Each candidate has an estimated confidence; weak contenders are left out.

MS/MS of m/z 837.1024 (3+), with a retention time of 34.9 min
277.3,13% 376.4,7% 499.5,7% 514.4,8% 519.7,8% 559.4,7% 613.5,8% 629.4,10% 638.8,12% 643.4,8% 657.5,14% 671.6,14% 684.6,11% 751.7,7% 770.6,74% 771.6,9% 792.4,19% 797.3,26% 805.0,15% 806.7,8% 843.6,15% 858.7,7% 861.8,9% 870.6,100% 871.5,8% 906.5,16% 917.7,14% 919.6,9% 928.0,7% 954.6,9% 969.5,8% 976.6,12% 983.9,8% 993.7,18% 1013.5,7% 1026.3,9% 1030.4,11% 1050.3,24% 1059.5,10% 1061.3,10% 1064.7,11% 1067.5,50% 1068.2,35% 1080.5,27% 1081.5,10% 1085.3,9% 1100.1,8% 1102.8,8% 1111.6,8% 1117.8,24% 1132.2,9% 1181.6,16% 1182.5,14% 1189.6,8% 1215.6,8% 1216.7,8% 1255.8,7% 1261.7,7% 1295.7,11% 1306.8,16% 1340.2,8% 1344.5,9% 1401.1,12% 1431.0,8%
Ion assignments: 870.6: y15^2, 770.6: b7, 1067.5: y19^2, 1080.5: y9, 797.3: y14^2, 792.4: y6, 1181.6: y10, 906.5: y7, 917.7: b8, 1182.5: y10 isotope, 657.5: b6, 277.3: b2, 1081.5: y9 isotope, 629.4: y5, 771.6: b7 isotope, 514.4: y4, 1102.8: b10, 983.9: y17^2, 376.4: b3
ID: IYVPALIFGQLLTSSNYDDDEK[Label:13C(6)15N(2)], very high
PTMs: a heavy SILAC label on K22; Formula: C108[13C]6H173N23[15N]2O38; Theoretical neutral mass: 2508.2515 Da; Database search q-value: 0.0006; Protein: DNA topoisomerase 2-alpha (Top2a, Q01320)

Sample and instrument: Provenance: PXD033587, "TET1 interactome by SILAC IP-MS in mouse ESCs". The sample derives from Mus musculus. Sample conditions: material: embryonic stem cells; silac mix: empty vector IP (light) vs Tet1 FLAG IP (heavy). Cleaved with trypsin. Mass spectrometer: LTQ Orbitrap Velos. Fragmentation method: CID. Fragment masses are of low resolution, good to about 0.5 m/z.